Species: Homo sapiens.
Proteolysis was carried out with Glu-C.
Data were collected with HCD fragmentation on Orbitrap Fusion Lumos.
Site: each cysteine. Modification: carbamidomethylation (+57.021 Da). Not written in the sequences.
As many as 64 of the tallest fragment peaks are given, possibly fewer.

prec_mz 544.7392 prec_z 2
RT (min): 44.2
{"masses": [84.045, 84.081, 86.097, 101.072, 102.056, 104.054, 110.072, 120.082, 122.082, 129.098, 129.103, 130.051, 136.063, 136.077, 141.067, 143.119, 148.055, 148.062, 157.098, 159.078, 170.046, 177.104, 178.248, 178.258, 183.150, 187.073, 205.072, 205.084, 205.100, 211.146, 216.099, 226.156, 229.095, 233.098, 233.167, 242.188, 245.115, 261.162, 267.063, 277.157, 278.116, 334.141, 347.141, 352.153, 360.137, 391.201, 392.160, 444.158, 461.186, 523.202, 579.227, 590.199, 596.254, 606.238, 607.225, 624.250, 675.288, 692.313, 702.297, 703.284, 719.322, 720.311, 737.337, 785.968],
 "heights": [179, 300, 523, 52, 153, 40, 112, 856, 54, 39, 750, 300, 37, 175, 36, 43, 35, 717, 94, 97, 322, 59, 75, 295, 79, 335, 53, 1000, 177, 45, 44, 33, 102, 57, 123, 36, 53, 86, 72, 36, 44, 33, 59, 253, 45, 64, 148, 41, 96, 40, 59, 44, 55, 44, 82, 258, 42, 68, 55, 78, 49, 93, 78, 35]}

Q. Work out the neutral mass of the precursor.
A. By the relation M = (m/z − 1.00728) × 2, M is 1087.464 Da.

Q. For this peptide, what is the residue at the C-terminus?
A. E (glutamate).

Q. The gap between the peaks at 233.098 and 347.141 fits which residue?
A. It works out to 114.043, which fits asparagine (N) (residue mass 114.043).

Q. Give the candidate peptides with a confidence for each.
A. TMNNYLFGE [firm]

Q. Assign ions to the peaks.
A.
imm E-H2O: 84.045
imm L/I: 86.097
imm E: 102.056
imm M: 104.054
imm F: 120.082
y1-H2O: 130.051
imm Y: 136.077
y1: 148.062
y2-H2O: 187.073
y2: 205.084
a2: 205.100
internal NN: 229.095
b2: 233.098
internal LF-CO: 233.167
internal LF: 261.162
internal YL: 277.157
internal NY: 278.116
y3-H2O: 334.141
b3: 347.141
y3: 352.153
internal MNN: 360.137
internal NYL: 391.201
internal NNY: 392.160
b4-NH3: 444.158
b4: 461.186
internal MNNY: 523.202
a5: 596.254
b5-H2O: 606.238
b5-NH3: 607.225
b5: 624.250
b6-H2O: 719.322
b6-NH3: 720.311
b6: 737.337

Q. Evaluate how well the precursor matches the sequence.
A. Error in ppm: -0.5 (calculated m/z 544.7395).

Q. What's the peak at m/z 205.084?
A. The ion observed at m/z 205.084 is y2. It represents the last 2 residues (GE), charge 1+.